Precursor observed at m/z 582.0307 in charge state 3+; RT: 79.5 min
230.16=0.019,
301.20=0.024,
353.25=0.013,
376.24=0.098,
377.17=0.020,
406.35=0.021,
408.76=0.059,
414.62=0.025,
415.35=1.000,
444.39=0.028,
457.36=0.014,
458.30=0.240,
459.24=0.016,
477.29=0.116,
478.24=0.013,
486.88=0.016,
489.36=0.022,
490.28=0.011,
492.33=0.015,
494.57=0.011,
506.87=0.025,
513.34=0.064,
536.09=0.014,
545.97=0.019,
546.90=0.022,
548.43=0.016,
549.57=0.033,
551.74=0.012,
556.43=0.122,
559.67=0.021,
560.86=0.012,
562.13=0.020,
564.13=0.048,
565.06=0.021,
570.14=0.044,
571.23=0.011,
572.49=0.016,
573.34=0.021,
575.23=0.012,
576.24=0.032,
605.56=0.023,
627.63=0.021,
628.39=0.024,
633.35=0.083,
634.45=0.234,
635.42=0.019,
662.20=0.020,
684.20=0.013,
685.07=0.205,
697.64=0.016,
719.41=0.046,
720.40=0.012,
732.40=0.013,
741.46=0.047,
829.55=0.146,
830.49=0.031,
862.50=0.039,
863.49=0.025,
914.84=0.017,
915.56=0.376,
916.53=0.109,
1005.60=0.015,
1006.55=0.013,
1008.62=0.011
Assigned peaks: y(1) 376.24, y(1) M+1 377.17, y(6)-H2O++ 406.35, b(5)++ 408.76, y(6)++ 415.35, b(6)++ 458.30, y(2) 477.29, y(2) M+1 478.24, b(7)++ 506.87, y(8)++ 513.34, b(8)++ 556.43, y(4) 633.35, b(10)++ 634.45, b(11)++ or y(11)-H2O++ 685.07, b(4) 719.41, b(4) M+1 720.40, y(6) 829.55, y(6) M+1 830.49, b(6) 915.56, b(6) M+1 916.53
Peptide call: K(tmt)VFDPVPVGVTK(tmt)
Match confidence: very likely
Also possible: (tmt)-KVFDPVPVGVTK(tmt) (long shot)
Same sequence; the site is what is uncertain.
Formula: C77[13C]8H140N16[15N]2O20; Calculated mass: 1743.0700 Da; Precursor error: +0.1 ppm; Explained intensity: 77%; Bonds covered: 7 of 11; From protein: ATP-dependent RNA helicase A (DHX9, Q08211); Residues: 697-708; Protein's organism: Homo sapiens; Precursor neutral mass: 1743.070 Da

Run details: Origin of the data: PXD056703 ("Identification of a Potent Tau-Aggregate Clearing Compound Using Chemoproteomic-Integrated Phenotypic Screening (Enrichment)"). Organism of origin: Homo sapiens. The sample: strain: SH-SY5Y; material: cell lysate; extract: streptavidin enrichment of probe-labelled proteins. The proteins underwent trypsin digestion. Peptides were fragmented with CID and the spectra were recorded on Orbitrap Fusion Lumos. MS2 resolution: low (0.5 m/z tolerance).